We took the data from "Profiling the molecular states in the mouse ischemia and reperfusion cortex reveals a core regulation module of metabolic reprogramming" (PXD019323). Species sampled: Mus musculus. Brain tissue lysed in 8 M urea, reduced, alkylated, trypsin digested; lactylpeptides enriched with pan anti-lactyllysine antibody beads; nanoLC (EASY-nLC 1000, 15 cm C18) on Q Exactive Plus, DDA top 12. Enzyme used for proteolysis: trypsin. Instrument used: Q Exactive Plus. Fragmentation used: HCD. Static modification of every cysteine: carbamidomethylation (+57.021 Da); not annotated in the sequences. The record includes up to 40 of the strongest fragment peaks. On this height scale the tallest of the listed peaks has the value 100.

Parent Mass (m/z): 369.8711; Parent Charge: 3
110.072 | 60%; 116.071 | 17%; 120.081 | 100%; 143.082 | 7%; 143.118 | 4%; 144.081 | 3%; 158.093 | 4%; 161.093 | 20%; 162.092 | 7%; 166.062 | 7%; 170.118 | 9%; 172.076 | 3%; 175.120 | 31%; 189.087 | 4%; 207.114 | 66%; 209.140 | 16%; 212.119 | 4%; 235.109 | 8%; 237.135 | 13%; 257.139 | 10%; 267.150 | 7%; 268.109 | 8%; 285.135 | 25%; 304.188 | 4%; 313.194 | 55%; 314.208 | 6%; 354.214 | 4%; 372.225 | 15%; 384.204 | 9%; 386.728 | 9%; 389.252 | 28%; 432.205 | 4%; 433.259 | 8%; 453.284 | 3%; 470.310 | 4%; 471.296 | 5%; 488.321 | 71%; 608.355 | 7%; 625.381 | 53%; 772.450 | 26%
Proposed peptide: TSFFHVK[hydroxyisobutyryl]R - 90%
Mods: hydroxyisobutyrylation on K7; Elemental formula: C52H78N14O13; Monoisotopic mass: 1106.5873 Da; Error: +3.8 ppm; Explained intensity: 87%; Bonds covered: 6 of 7; Protein match: AP-2 complex subunit mu (Ap2m1, P84091); Protein positions: 53-60; Species: Mus musculus; Measured neutral mass: 1106.591 Da; Order not fixed by the main ion series: T1-S2
Assignments: y1 (175.120) | y2 (389.252) | y3 (488.321) | y4 (625.381) | y4^2 (313.194) | y5 (772.450) | y5^2 (386.728) | b2 (189.087) | y1-17 (158.093) | y2-17 (372.225) | y3-18 (470.310) | y3-17 (471.296) | y4-17 (608.355) | a2 (161.093) | internal SF-28 (207.114) | internal HV-28 (209.140) | internal SF (235.109) | internal HV (237.135) | internal FH-28 (257.139) | internal FH (285.135) | internal VK[hydroxyisobutyryl] (314.208) | internal FHV (384.204) | internal FFH (432.205) | immonium H (110.072) | immonium F (120.081)